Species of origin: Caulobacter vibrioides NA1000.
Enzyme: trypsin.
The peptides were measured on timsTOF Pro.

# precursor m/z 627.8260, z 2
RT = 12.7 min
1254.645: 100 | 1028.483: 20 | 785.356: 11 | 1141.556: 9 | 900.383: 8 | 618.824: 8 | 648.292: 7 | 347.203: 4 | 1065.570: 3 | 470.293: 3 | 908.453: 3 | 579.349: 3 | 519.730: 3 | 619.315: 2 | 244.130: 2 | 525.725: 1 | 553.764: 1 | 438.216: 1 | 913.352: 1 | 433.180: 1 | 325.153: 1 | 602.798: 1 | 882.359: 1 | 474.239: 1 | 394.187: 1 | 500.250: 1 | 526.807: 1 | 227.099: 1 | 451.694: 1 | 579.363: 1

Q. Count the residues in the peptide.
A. Peptide length = 11 residues.

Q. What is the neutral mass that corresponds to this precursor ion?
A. In daltons, 1253.637, from (m/z − 1.00728) × 2.

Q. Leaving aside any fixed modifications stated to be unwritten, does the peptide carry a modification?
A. No modification to report.

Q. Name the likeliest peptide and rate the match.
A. {"LLKDHGEDATR": "firm, 99%"}

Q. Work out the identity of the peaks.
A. 347.203 = y3, 648.292 = y6, 785.356 = y7, 900.383 = y8, 1028.483 = y9, 1141.556 = y10, 470.293 = b4, 908.453 = b8, 882.359 = y8-H2O, 618.824 = precursor-H2O++, 619.315 = precursor-NH3++, 1254.645 = precursor

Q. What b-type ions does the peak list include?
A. b4 and b8.

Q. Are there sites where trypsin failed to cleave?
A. 1 skipped, after K3.

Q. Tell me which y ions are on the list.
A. y3, y6, y7, y8, y9 and y10.